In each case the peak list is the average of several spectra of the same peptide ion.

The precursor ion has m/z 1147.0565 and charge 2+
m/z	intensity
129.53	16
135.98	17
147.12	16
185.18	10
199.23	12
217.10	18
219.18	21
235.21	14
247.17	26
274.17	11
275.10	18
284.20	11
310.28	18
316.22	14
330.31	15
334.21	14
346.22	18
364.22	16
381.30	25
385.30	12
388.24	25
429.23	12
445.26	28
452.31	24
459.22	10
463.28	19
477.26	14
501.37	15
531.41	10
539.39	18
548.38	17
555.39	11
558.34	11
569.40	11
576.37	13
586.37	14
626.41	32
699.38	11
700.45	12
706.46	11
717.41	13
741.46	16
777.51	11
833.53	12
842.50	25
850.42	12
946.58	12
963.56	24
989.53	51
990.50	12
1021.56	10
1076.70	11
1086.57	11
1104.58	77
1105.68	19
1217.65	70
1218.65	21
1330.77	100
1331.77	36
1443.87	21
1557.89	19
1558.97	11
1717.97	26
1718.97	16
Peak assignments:
- 147.12: y1
- 219.18: a2
- 247.17: b2
- 310.28: y2
- 316.22: b3-H2O
- 334.21: b3
- 364.22: y3-NH3
- 381.30: y3
- 445.26: b4-H2O
- 452.31: y4
- 463.28: b4
- 539.39: y5
- 548.38: a5
- 558.34: b5-H2O
- 576.37: b5
- 626.41: y6
- 741.46: y7
- 833.53: b7-NH3
- 842.50: y8
- 850.42: b7
- 946.58: b8-NH3
- 963.56: b8
- 989.53: y9
- 990.50: y9 isotope
- 1076.70: b9
- 1086.57: y10-H2O
- 1104.58: y10
- 1105.68: y10 isotope
- 1217.65: y11
- 1218.65: y11 isotope
- 1330.77: y12
- 1331.77: y12 isotope
- 1443.87: y13
- 1557.89: y14
- 1558.97: y14 isotope
- 1717.97: y15
- 1718.97: y15 isotope
Peptide call: VFSEIC(+57.02)NILLDFTDSSAAYK, probability 99%
PTMs: carbamidomethylation on C6 | Formula: C103H157N23O34S | Matched intensity: 71%

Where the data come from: organism=Zea mays. Dissociation method: HCD. Fragments were measured at unit resolution, so match them within 0.5 m/z.